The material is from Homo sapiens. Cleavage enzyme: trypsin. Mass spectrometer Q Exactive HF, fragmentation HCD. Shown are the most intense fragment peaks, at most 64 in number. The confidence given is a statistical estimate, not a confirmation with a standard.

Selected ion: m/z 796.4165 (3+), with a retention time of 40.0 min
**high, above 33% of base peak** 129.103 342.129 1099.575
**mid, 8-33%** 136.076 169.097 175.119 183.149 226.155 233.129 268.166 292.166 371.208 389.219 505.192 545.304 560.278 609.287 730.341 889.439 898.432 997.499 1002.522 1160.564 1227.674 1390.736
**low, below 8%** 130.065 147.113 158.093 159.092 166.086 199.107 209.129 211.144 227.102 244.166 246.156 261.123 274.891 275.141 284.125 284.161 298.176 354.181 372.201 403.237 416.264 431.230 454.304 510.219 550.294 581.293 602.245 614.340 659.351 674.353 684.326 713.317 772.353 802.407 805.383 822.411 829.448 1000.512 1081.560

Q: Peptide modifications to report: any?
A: The answer is no.

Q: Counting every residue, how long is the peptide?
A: Residue count: 20.

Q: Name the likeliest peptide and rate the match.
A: KPYPEDPAVYKPLSQEELQR
Confidence in the match: 99%
Other candidates: none close

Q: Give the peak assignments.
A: 1099.58 y9 | 342.13 int PED | 136.08 imm(Y) | 889.44 y7 | 730.34 b6 | 292.17 int YK | 371.21 b3-H2O | 175.12 y1 | 268.17 int PAV | 997.50 b9 | 183.15 int PL-CO | 169.10 int PA | 898.43 b8 | 233.13 int PY-CO | 1002.52 y8 | 1390.74 y11 | 226.16 b2 | 389.22 b3 | 609.29 int PEDPAV | 1227.67 y10 | 545.30 y4 | 1160.56 b10 | 505.19 int YPED | 510.22 int PEDPA | 602.25 int PYPED | 416.26 y3 | 261.12 int PY | 829.45 y14²⁺ | 802.41 y6 | 431.23 int PAVY | 674.35 y5 | 211.14 int PL | 550.29 y9²⁺ | 209.13 b2-NH3 | 227.10 int PE | 713.32 b6-NH3 | 158.09 y1-NH3 | 284.13 int DPA | 199.11 int PE-CO | 684.33 int PLSQEE | 298.18 int PLS | 614.34 y10²⁺

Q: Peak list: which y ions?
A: y1, y3, y4, y5, y6, y7, y8, y9, y10, y11 and y14.

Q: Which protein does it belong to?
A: CCR4-NOT transcription complex subunit 4 (CNOT4, O95628), residues 58 to 77.

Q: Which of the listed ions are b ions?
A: b2, b3, b6, b8, b9 and b10.